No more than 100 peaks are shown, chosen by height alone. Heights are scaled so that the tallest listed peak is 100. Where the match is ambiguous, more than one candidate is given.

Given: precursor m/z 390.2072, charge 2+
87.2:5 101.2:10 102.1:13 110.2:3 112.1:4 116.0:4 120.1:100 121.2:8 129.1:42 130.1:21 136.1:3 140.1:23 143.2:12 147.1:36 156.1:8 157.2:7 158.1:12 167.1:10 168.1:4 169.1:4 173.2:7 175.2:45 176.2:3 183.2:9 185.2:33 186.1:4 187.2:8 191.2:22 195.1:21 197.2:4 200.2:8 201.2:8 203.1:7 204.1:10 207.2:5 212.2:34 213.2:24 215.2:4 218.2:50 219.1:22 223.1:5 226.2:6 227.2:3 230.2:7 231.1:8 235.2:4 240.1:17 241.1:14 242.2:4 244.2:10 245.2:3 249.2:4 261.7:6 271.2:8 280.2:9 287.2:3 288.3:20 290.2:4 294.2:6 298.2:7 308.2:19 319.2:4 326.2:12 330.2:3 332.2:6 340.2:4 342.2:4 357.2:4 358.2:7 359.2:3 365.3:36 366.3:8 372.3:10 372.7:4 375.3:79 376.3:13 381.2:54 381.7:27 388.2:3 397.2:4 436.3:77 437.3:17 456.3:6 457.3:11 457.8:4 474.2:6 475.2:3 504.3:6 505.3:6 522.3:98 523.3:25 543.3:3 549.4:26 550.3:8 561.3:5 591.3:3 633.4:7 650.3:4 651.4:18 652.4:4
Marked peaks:
ion	m/z
y1	147.1
y2	204.1
y3	332.2
y4++	240.1
y6	651.4
y6++	326.2
y1-H2O	129.1
a1	101.2
a2	158.1
precursor-H2O++	381.2
F immonium	120.1
y6 iso1	652.4
Ranked matches:
1) KGDFQGK - 0.80
Measured neutral mass: 778.400 Da

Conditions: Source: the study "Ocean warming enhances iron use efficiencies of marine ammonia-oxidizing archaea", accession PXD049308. The sample was prepared from Nitrosopumilus maritimus SCM1. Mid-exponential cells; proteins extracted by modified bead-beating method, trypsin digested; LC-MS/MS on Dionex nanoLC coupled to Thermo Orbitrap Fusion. Conditions of this sample: strain: SCM1; material: whole cells; medium: trace metal clean medium with 1 mM ammonia. Digest: trypsin. Instrument for these spectra: Orbitrap Fusion. MS2 resolution: low (0.5 m/z tolerance).